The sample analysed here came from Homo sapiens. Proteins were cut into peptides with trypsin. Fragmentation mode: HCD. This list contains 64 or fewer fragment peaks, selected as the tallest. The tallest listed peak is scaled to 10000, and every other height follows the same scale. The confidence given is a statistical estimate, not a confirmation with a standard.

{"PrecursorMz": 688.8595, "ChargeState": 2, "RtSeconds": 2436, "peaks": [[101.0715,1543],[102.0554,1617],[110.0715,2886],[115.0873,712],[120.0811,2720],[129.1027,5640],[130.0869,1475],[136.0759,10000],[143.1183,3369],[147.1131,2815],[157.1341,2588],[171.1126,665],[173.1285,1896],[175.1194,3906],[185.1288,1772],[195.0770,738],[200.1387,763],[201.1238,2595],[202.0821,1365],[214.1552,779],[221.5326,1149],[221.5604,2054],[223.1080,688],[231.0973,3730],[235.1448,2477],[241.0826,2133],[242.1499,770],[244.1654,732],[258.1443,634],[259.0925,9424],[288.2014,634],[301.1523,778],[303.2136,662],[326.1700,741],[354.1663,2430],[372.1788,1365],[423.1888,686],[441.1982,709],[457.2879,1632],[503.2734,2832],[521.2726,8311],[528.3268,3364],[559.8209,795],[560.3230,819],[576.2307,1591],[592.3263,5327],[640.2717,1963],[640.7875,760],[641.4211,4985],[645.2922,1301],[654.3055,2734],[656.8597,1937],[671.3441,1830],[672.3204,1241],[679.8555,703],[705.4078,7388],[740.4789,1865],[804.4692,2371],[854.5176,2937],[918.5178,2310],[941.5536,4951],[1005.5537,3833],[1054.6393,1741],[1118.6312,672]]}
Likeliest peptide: EELSNVLAAM[Oxidation]RK [0.90]
Modified residues: oxidation on M10
Monoisotopic mass: 1375.7130 Da
Share of listed intensity explained: 53%
Cleavages seen: 8 of 11
Organism: Homo sapiens
Measured neutral mass: 1375.704 Da
Stretches of unproven order: A8-M10
Annotated peaks:
259.0925	b2
705.4078	y6
129.1027	y1-H2O
592.3263	y5
941.5536	y9-CH4SO
1005.5537	y9
231.0973	a2
528.3268	y5-CH4SO
854.5176	y8-CH4SO
503.2734	y9++
147.1131	y1
654.3055	b6-H2O
354.1663	b3-H2O
804.4692	y7
918.5178	y8
241.0826	b2-H2O
740.4789	y7-CH4SO
1054.6393	y10-CH4SO
457.2879	y4-CH4SO
102.0554	a1
130.0869	y1-NH3
372.1788	b3
672.3204	b6
560.3230	y10++ 13C
559.8209	y10++
301.1523	int. SNV
441.1982	b4-H2O
679.8555	parent-H2O++
1118.6312	y10
303.2136	y2